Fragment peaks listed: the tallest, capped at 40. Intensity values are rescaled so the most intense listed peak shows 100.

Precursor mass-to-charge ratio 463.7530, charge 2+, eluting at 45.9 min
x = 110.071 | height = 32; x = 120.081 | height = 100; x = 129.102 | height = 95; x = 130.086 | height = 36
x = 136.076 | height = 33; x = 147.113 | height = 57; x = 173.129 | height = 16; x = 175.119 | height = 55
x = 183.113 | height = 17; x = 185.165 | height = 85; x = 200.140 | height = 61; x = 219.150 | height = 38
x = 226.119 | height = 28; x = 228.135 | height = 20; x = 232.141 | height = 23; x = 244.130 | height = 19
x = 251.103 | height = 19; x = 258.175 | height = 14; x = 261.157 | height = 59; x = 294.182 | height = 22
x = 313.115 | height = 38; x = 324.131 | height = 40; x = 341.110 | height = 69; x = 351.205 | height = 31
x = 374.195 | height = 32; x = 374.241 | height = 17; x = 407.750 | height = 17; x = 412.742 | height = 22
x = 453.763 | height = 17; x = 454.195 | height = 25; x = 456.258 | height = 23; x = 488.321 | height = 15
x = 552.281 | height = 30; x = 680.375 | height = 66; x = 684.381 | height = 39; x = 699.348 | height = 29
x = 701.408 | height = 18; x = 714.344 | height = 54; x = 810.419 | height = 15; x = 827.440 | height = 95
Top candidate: no peptide assigned
Measured neutral mass: 925.491 Da

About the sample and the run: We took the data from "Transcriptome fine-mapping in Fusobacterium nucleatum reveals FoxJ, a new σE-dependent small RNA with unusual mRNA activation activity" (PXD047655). organism=Fusobacterium nucleatum subsp. nucleatum ATCC 23726. Sample details: strain: ATCC 23726; material: cells; genome: NZ_CP028109.1. enzyme=trypsin. Measured on Orbitrap Fusion (HCD).